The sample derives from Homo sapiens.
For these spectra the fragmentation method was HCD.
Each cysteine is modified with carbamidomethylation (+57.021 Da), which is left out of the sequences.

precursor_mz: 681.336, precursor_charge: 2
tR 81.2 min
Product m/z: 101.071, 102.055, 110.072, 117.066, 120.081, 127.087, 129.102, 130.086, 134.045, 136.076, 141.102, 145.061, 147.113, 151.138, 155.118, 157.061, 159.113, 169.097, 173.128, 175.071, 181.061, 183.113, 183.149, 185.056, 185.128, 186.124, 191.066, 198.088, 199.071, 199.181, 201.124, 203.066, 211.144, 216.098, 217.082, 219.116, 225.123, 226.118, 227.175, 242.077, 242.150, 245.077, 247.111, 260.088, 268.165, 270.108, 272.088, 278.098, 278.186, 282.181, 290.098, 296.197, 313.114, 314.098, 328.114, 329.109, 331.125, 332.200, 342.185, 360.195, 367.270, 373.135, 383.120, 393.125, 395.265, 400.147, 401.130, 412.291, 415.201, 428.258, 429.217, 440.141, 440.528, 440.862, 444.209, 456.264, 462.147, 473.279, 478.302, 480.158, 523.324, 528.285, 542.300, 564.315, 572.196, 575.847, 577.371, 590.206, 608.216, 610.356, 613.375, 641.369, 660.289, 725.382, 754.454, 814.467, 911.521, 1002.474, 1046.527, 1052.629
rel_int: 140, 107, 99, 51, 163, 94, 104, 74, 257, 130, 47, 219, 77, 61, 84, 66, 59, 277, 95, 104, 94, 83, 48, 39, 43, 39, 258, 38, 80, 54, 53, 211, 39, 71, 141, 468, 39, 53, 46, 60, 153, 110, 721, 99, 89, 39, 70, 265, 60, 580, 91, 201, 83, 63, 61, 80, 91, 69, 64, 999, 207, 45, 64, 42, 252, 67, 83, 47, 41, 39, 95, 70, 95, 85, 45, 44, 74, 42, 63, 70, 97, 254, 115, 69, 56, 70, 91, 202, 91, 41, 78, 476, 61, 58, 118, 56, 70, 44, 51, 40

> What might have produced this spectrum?
1) M(+15.99)VIPALIQSDSGD | 0.99

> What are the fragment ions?
101.071: imm(Q), 134.045: y1, 183.113: b2-CH4SO, 191.066: y2, 219.116: a2, 247.111: b2, 260.088: y3-H2O, 272.088: int. SDS-H2O, 278.098: y3, 282.181: int. IPA, 290.098: int. SDS, 296.197: b3-CH4SO, 313.114: int. QSD-H2O, 331.125: int. QSD, 332.200: a3, 342.185: b3-H2O, 360.195: b3, 393.125: y4, 395.265: int. IPAL, 444.209: int. IQSD, 462.147: y5-H2O, 480.158: y5, 523.324: int. PALIQ, 528.285: b5, 577.371: b6-CH4SO, 590.206: y6-H2O, 608.216: y6, 610.356: int. PALIQS, 613.375: a6, 641.369: b6, 754.454: b7, 1002.474: y10

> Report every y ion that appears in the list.
y1, y2, y3, y4, y5, y6 and y10.

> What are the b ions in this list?
b2, b3, b5, b6 and b7.